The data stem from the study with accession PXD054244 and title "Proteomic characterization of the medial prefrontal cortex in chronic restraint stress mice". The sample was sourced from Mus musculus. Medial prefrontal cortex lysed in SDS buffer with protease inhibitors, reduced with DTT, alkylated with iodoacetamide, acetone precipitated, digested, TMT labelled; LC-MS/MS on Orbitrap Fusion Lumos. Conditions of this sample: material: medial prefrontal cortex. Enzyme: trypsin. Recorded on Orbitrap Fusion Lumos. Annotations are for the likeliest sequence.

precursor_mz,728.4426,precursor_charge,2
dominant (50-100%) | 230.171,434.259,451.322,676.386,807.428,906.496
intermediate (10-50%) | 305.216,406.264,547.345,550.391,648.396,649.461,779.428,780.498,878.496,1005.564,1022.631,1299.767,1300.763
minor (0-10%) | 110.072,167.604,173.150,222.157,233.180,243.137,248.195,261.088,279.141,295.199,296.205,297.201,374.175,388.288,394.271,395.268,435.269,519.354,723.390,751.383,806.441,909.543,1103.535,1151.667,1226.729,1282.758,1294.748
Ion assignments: 451.322 -> y1 | 550.391 -> y2 | 649.461 -> y3 | 780.498 -> y4 | 909.543 -> y5 | 1022.631 -> y6 | 434.259 -> b1 | 547.345 -> b2 | 676.386 -> b3 | 807.428 -> b4 | 906.496 -> b5 | 1005.564 -> b6 | 406.264 -> a1 | 519.354 -> a2 | 648.396 -> a3 | 779.428 -> a4 | 878.496 -> a5 | 243.137 -> internal-LE | 374.175 -> internal-LEM | 305.216 -> whole tag
Shortlist: {"(tmtpro)-ELEMVVK(tmtpro)": 0.99}
Elemental formula: C53[13C]14H116N10[15N]4O18S
Theoretical neutral mass: 1454.8664 Da
Precursor mass error: +2.9 ppm
Intensity explained: 74%
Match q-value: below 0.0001
Source protein: Ephexin-1 (Ngef, Q8CHT1)